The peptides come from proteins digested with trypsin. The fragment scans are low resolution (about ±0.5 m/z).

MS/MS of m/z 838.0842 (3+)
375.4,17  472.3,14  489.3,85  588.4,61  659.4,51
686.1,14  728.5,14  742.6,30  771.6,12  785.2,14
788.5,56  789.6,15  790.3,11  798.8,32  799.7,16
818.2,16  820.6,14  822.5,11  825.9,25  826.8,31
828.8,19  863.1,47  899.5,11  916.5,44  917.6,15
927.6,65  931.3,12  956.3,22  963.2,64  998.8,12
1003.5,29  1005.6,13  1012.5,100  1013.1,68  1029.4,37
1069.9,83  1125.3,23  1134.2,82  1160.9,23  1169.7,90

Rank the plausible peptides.
YLKDDQELSDYLLQEAVNEAR
Match probability: 0.90
Also possible: none found

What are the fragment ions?
375.4 → y3
489.3 → y4
588.4 → y5
659.4 → y6
788.5 → y7
916.5 → y8
1029.4 → y9
1005.6 → b8
686.1 → b11++
742.6 → b12++
798.8 → b13++
863.1 → b14++
927.6 → b15++
963.2 → b16++
1012.5 → b17++
1069.9 → b18++
1134.2 → b19++
1169.7 → b20++
472.3 → y4-NH3
899.5 → y8-NH3
1003.5 → b17-H2O++
1125.3 → b19-H2O++
789.6 → y7 isotope
917.6 → y8 isotope

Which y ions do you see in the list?
y3, y4, y5, y6, y7, y8 and y9.

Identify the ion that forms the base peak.
The peak at m/z 1012.5 is b17++: the first 17 residues (YLKDDQELSDYLLQEAV), charge 2+.

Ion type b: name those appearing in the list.
b8, b11, b12, b13, b14, b15, b16, b17, b18, b19 and b20.

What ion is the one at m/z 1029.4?
The ion at m/z 1029.4 is y9, corresponding to the last 9 residues (LQEAVNEAR), charge 1+.